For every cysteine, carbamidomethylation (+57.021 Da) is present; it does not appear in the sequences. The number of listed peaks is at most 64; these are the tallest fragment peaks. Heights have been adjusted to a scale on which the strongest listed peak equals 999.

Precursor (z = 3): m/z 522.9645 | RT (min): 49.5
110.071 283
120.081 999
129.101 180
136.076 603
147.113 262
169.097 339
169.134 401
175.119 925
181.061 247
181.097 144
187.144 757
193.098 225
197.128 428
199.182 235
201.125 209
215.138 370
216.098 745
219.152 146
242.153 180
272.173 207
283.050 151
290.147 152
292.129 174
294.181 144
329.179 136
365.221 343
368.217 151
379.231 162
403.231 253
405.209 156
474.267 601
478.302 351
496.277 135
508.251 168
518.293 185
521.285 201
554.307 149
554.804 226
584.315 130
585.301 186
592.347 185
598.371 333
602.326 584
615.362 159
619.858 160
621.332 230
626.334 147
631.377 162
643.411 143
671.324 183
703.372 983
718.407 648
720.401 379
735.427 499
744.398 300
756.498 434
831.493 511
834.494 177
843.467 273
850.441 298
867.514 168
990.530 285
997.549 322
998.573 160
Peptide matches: {"SQLLQYVHNLVPR": "99%"}
Mods: none | Molecular formula: C71H115N21O19 | Precursor mass error: +2.5 ppm | Matched intensity: 27% | Cleavages seen: 8 of 12 | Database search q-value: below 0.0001 | Protein's organism: Bos taurus | Precursor neutral mass: 1565.872 Da
Explained peaks:
ion	m/z
Imm-H	110.071
Imm-Y	136.076
y1	175.119
b2	216.098
y2	272.173
b3	329.179
y6²⁺	368.217
y9-NH3²⁺	554.804
y5	598.371
y10²⁺	619.858
y6-NH3	718.407
y6	735.427
y7	834.494
y8	997.549

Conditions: The biological source of the sample is Bos taurus. Sample conditions: strain: Holstein; material: rumen epithelium. The digest was prepared with trypsin. Note that the data were acquired on Q Exactive HF with HCD fragmentation.